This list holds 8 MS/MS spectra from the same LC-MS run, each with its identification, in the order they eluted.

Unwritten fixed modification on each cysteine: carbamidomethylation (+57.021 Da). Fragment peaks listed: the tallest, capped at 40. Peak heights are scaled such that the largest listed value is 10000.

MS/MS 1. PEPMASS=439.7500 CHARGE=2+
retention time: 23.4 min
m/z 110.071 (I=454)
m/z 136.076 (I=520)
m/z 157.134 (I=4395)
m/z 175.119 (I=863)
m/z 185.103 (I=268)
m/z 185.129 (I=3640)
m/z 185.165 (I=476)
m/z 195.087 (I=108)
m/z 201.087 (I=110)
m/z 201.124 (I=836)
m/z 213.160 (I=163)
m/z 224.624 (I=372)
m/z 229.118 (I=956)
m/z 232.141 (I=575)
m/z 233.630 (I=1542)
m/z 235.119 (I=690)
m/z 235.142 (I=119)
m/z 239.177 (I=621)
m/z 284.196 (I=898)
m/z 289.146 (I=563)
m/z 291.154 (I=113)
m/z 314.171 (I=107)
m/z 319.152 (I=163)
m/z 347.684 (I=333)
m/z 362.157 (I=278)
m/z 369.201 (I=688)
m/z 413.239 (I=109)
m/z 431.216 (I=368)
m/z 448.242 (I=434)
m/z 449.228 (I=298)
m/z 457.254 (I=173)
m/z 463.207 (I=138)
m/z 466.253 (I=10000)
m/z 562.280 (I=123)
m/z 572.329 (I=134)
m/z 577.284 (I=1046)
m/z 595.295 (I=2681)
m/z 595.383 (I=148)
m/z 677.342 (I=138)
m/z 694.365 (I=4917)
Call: ALVEPHGR
Confidence: 90%
PTMs: none
Backbone bonds with an ion: 6 of 7
Species: Homo sapiens
Peak annotations:
- imm(H), 110.071
- a2, 157.134
- y1, 175.119
- b2, 185.129
- internal LV-CO, 185.165
- internal HG, 195.087
- internal VE-CO, 201.124
- internal LV, 213.160
- internal VE, 229.118
- y2, 232.141
- y4++, 233.630
- internal PH, 235.119
- b3, 284.196
- y5-H2O++, 289.146
- y6++, 347.684
- y3, 369.201
- b4, 413.239
- y4-H2O, 448.242
- y4-NH3, 449.228
- y4, 466.253
- y5-H2O, 577.284
- y5, 595.295
- y6-NH3, 677.342
- y6, 694.365

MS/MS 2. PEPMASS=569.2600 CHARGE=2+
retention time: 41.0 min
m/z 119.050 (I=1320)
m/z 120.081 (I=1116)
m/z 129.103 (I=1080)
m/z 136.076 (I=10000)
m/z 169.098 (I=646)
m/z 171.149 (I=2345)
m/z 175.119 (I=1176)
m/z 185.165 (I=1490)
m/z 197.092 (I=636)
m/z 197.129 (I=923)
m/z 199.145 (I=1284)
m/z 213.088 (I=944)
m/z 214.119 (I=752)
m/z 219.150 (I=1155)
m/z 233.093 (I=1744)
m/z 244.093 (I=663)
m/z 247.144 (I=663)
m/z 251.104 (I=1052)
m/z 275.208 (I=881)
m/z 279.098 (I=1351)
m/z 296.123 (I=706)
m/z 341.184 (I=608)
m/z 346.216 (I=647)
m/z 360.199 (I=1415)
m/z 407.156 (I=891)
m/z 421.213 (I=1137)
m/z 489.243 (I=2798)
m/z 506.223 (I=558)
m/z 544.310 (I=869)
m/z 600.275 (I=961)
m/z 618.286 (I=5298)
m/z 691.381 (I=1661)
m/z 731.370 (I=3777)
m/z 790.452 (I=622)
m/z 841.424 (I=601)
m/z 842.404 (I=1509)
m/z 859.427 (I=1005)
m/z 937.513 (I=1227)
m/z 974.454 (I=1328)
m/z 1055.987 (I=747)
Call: YDQLEENAR
Confidence: 90%
PTMs: none
Backbone bonds with an ion: 7 of 8
Species: Homo sapiens
Peak annotations:
- imm(Y), 136.076
- y1, 175.119
- internal DQ, 244.093
- a2, 251.104
- b2, 279.098
- y3, 360.199
- b3, 407.156
- y7-H2O++, 421.213
- y4, 489.243
- y5-H2O, 600.275
- y5, 618.286
- y6, 731.370
- y7-H2O, 841.424
- y7-NH3, 842.404
- y7, 859.427
- y8, 974.454

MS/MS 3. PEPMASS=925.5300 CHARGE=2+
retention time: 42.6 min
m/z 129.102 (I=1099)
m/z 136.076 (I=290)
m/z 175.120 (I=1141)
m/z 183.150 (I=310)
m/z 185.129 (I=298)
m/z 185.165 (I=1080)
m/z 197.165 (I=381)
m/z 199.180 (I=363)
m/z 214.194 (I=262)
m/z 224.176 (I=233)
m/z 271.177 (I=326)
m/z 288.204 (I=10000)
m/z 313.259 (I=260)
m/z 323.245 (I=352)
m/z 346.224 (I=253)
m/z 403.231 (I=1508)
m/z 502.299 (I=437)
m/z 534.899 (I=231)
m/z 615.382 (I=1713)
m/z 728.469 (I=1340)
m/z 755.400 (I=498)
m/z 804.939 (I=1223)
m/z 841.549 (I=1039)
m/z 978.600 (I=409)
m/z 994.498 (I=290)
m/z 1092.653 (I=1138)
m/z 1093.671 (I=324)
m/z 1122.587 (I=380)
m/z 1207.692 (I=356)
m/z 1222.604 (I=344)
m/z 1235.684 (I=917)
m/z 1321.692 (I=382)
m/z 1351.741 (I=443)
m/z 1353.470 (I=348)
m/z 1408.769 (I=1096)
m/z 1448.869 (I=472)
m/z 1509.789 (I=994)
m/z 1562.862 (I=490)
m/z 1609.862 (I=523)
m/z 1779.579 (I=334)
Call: KIVTGGSDNHLILVDLR
Confidence: 99%
PTMs: none
Backbone bonds with an ion: 14 of 16
Species: Homo sapiens
Peak annotations:
- y1, 175.120
- a2, 214.194
- b2-H2O, 224.176
- y2-NH3, 271.177
- y2, 288.204
- a3, 313.259
- b3-H2O, 323.245
- y3, 403.231
- y4, 502.299
- y5, 615.382
- y6, 728.469
- y14++, 755.400
- y15++, 804.939
- y7, 841.549
- y8, 978.600
- y9, 1092.653
- b11, 1122.587
- y10, 1207.692
- b12, 1235.684
- y12, 1351.741
- y13, 1408.769
- y14, 1509.789
- b15, 1562.862

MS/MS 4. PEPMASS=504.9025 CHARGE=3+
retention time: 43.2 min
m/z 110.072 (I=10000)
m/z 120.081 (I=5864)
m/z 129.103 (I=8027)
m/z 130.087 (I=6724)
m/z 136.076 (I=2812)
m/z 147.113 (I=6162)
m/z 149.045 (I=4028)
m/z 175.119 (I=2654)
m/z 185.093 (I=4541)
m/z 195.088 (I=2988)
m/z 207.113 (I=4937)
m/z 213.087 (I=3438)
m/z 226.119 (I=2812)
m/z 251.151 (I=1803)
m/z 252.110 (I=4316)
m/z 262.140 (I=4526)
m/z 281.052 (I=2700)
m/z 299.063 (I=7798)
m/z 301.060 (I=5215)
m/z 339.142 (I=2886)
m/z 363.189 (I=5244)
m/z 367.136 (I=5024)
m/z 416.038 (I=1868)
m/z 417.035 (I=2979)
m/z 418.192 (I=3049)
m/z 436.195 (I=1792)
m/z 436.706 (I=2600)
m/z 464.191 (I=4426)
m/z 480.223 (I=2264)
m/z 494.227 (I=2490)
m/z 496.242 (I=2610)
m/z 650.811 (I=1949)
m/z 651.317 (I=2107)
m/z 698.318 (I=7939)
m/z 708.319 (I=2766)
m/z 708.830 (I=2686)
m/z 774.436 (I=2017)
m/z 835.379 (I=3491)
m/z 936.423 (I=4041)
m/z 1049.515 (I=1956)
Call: PDGGHLTHGFMTDK
Confidence: 99%
PTMs: none
Backbone bonds with an ion: 11 of 13
Species: Homo sapiens
Peak annotations:
- imm(H), 110.072
- imm(F), 120.081
- y1-H2O, 129.103
- y1-NH3, 130.087
- y1, 147.113
- a2, 185.093
- internal GH, 195.088
- b2, 213.087
- internal HL, 251.151
- internal GGH, 252.110
- y2, 262.140
- y3, 363.189
- internal DGGH, 367.136
- y7++, 418.192
- a5, 436.195
- b9++, 436.706
- b5, 464.191
- y4, 494.227
- y12++, 650.811
- y12++ isotope, 651.317
- y6, 698.318
- y13++, 708.319
- y7, 835.379
- y8, 936.423
- y9, 1049.515

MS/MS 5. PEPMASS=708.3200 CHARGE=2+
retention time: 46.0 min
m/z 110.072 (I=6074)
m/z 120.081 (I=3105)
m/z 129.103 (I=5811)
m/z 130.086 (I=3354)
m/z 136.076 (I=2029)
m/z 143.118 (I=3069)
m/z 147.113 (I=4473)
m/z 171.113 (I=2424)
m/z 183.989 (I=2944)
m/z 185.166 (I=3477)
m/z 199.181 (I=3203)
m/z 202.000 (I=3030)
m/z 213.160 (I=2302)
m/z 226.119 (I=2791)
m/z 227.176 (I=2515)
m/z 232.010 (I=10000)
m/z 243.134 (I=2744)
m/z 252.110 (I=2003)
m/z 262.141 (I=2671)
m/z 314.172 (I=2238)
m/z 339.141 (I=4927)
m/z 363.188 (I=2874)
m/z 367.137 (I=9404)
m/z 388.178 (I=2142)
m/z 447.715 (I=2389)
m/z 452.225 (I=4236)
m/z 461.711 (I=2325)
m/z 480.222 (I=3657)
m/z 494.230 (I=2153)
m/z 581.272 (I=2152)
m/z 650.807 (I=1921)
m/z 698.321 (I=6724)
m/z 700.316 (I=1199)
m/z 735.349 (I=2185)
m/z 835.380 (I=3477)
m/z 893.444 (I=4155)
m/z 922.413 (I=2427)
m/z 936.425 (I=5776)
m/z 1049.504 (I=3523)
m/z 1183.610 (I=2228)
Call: DGGHLTHGFMTDK
Confidence: 99%
PTMs: none
Backbone bonds with an ion: 10 of 12
Species: Homo sapiens
Peak annotations:
- imm(H), 110.072
- imm(F), 120.081
- y1-H2O, 129.103
- y1-NH3, 130.086
- y1, 147.113
- internal GGH, 252.110
- y2, 262.141
- a4, 339.141
- y3, 363.188
- b4, 367.137
- b8++, 388.178
- a5, 452.225
- b9++, 461.711
- b5, 480.222
- y4, 494.230
- b6, 581.272
- y12++, 650.807
- y6, 698.321
- b7-H2O, 700.316
- y7, 835.380
- b9, 922.413
- y8, 936.425
- y9, 1049.504

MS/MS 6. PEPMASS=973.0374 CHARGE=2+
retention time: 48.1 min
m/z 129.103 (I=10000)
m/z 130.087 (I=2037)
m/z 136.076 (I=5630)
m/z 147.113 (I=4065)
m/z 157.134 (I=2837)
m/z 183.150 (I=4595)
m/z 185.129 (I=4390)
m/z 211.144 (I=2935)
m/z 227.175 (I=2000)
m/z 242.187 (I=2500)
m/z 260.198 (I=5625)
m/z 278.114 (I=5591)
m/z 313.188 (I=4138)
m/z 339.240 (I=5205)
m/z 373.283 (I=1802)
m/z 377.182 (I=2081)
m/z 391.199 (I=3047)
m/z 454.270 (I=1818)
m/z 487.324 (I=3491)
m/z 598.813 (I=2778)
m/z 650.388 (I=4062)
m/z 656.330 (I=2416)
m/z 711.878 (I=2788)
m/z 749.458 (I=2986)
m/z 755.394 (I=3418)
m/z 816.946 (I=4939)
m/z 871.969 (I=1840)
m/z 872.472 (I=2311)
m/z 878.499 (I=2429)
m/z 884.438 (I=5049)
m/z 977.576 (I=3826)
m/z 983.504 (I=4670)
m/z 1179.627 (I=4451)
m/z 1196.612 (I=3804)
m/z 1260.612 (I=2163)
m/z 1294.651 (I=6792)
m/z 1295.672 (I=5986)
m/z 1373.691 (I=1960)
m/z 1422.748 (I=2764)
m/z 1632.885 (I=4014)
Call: LAQPLKDSDVEVYNIIK
Confidence: 99%
PTMs: none
Backbone bonds with an ion: 13 of 16
Species: Homo sapiens
Peak annotations:
- y1-H2O, 129.103
- y1-NH3, 130.087
- imm(Y), 136.076
- y1, 147.113
- a2, 157.134
- internal PL-CO, 183.150
- b2, 185.129
- internal PL, 211.144
- internal II, 227.175
- y2-H2O, 242.187
- y2, 260.198
- internal YN, 278.114
- b3, 313.188
- internal PLK, 339.240
- y3, 373.283
- internal VYN, 377.182
- internal YNI, 391.199
- internal PLKD, 454.270
- y4, 487.324
- b11++, 598.813
- y5, 650.388
- internal PLKDSD, 656.330
- y12++, 711.878
- y6, 749.458
- y14++, 816.946
- y15-H2O++, 871.969
- y15-H2O++ isotope, 872.472
- y7, 878.499
- y8, 977.576
- y10, 1179.627
- b11, 1196.612
- y11, 1294.651
- y12, 1422.748
- y14, 1632.885

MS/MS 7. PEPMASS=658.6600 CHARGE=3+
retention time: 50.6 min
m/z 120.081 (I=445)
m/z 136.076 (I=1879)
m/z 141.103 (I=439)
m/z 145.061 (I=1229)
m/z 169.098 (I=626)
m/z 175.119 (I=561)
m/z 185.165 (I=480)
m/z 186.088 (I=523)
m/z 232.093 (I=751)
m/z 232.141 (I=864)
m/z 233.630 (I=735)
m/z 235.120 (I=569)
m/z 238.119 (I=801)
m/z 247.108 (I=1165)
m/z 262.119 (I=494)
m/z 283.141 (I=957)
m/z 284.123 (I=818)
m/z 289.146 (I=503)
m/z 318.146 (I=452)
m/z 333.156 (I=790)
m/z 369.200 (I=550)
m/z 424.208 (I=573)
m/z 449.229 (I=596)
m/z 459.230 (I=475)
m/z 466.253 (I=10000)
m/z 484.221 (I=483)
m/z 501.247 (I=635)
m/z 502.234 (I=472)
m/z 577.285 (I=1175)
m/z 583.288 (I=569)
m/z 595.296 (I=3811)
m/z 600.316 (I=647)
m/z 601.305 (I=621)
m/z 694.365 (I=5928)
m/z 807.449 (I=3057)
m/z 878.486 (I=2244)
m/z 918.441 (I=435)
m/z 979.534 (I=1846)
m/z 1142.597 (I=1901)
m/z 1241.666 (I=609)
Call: SGSPAN(+0.98)FAVYTALVEPHGR
Confidence: 95%
PTMs: deamidation on N6
Backbone bonds with an ion: 13 of 18
Species: Homo sapiens
Peak annotations:
- imm(F), 120.081
- imm(Y), 136.076
- internal PA-CO, 141.103
- b2, 145.061
- internal PA, 169.098
- y1, 175.119
- b3, 232.093
- y2, 232.141
- y4++, 233.630
- internal PH, 235.120
- internal PAN(+0.98), 284.123
- y5-H2O++, 289.146
- y3, 369.200
- y4-NH3, 449.229
- y4, 466.253
- internal PAN(+0.98)FA, 502.234
- y5-H2O, 577.285
- y5, 595.296
- y6, 694.365
- y7, 807.449
- y8, 878.486
- y9, 979.534
- y10, 1142.597
- y11, 1241.666

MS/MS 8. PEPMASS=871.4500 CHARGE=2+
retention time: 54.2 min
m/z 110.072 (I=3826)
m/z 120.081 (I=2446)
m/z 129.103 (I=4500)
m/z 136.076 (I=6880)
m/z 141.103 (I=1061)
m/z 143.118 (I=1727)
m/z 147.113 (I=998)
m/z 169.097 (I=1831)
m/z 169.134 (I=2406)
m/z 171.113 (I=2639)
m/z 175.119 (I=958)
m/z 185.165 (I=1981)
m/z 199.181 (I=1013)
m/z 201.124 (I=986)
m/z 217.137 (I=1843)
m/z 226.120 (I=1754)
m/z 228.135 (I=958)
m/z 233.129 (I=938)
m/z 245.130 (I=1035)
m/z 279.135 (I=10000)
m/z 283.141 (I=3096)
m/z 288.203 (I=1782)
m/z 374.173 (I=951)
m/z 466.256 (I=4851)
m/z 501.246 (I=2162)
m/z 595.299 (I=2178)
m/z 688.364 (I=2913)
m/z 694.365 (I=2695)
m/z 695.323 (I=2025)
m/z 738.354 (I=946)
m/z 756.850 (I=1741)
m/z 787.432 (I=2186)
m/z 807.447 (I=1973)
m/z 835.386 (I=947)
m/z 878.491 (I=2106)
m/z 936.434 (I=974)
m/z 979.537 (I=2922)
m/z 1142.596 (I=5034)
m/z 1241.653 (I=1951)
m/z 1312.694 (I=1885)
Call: PANFAVYTALVEPHGR
Confidence: 90%
PTMs: none
Backbone bonds with an ion: 12 of 15
Species: Homo sapiens
Peak annotations:
- imm(H), 110.072
- imm(F), 120.081
- imm(Y), 136.076
- a2, 141.103
- internal AV-CO, 143.118
- b2, 169.097
- internal AV, 171.113
- y1, 175.119
- b3, 283.141
- y4, 466.256
- b5, 501.246
- y5, 595.299
- y6, 694.365
- y7, 807.447
- y8, 878.491
- y9, 979.537
- y10, 1142.596
- y11, 1241.653
- y12, 1312.694

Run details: The origin of the sample is Homo sapiens. Fragmentation technique: HCD.